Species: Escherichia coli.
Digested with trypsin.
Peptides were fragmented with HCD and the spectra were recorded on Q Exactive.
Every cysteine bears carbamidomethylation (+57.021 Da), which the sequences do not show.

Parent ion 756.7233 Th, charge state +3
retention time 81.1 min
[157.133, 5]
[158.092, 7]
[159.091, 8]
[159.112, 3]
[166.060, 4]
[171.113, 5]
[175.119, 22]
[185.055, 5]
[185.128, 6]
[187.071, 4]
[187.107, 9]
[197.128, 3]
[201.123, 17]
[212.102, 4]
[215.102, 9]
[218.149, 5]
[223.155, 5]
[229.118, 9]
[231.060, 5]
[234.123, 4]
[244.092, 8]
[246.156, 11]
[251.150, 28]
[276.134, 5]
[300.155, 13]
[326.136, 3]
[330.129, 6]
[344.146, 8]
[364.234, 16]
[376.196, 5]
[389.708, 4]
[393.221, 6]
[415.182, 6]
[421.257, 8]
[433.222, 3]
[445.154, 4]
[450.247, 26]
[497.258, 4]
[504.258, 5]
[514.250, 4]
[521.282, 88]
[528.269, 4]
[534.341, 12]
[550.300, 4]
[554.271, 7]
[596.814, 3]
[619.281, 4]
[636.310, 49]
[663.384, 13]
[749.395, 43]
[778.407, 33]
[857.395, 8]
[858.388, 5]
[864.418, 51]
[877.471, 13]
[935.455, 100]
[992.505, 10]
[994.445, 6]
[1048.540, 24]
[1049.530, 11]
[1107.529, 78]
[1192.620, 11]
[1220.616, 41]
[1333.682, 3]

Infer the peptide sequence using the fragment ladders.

The neutral mass is 2267.148 Da for the 3+ precursor at m/z 756.7233.

The y series is read from the C-terminus and starts from water plus a proton (19.018):
y1 175.119: +156.101 = R
y2 246.156: +71.037 = A
y3 393.221: +147.065 = F
y4 450.247: +57.026 = G
y5 521.282: +71.035 = A
y6 636.310: +115.028 = D
y7 749.395: +113.085 = L/I
y8 864.418: +115.023 = D
y9 935.455: +71.037 = A
y10 1048.540: +113.085 = L/I
Final y -> MH+: 1219.62 = residues not identified by this step

Starting from a proton (1.007), the b series reads from the N-terminus:
b2 251.150: +250.143 = a gap consistent with H + L/I
b3 364.234: +113.084 = L/I
b4 421.257: +57.023 = G
b5 534.341: +113.084 = L/I
b6 663.384: +129.043 = E
b7 778.407: +115.023 = D
b8 877.471: +99.064 = V
b9 992.505: +115.034 = D
b10 1107.529: +115.024 = D
b11 1220.616: +113.087 = L/I
b12 1333.682: +113.066 = L/I

Putting the steps together: [gap 250.143]LGLEDVDDLLADLDAGFAR. This is not a full sequence. L is written for L/I.

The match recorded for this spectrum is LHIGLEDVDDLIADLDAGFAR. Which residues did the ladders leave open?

LH weighs 250.143, for the gap of 250.143.
Calculated mass 2267.143 Da; observed 2267.148 Da.

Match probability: 99%
Identified fragments: {"175.12": "y1 +R", "246.16": "y2 +A", "393.22": "y3 +F", "450.25": "y4 +G", "521.28": "y5 +A", "636.31": "y6 +D", "749.40": "y7 +L", "864.42": "y8 +D", "935.46": "y9 +A", "1048.54": "y10 +I", "251.15": "b2 +LH", "364.23": "b3 +I", "421.26": "b4 +G", "534.34": "b5 +L", "663.38": "b6 +E", "778.41": "b7 +D", "389.71": "b7 2+", "877.47": "b8 +V", "992.51": "b9 +D", "1107.53": "b10 +D", "554.27": "b10 2+", "1220.62": "b11 +L", "1333.68": "b12 +I", "158.09": "y1-NH3", "376.20": "y3-NH3", "433.22": "y4-NH3", "504.26": "y5-NH3", "619.28": "y6-NH3", "223.16": "a2", "1192.62": "a11", "157.13": "int(IA-CO)", "171.11": "int(IG)", "185.13": "int(IA)", "187.07": "int(AD)", "187.11": "int(DV-CO)", "201.12": "int(DL-CO)", "215.10": "int(DV)", "229.12": "int(DL)", "231.06": "int(DD)", "244.09": "int(DAG)", "276.13": "int(AGF)", "300.16": "int(GLE)", "326.14": "int(EDV-H2O)", "330.13": "int(DVD)", "344.15": "int(EDV)", "415.18": "int(GLED)", "445.15": "int(DVDD)"}